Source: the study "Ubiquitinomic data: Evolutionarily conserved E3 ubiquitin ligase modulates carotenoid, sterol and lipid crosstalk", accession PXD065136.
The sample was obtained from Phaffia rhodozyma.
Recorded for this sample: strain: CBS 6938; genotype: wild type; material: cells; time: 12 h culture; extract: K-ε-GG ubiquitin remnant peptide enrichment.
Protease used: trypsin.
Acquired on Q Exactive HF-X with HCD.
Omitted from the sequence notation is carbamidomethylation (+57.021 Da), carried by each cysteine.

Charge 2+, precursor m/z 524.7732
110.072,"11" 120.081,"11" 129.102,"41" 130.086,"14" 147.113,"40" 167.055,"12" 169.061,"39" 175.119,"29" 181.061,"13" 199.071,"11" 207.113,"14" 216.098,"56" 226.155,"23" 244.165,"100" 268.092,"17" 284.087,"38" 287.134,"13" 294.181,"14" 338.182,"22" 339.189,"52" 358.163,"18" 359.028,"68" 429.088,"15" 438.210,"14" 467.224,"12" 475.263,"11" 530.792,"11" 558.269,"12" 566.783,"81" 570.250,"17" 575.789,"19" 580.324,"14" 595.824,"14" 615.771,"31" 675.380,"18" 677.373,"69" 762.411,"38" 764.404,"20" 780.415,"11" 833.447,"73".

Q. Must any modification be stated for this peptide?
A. No modifications to list.

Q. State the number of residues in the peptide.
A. Length: 10 residues.

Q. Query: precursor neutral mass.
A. Taking the proton mass 1.00728 off the m/z and then multiplying by 2 gives 1047.532 Da.

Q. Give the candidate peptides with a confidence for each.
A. SQASSIQATR
Match confidence: 0.99

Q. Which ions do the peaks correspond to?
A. y8 at 833.447; b2 at 216.098; y7 at 762.411; y1 at 175.119; y6 at 675.380; b3 at 287.134; y4 at 475.263; b2-NH3 at 199.071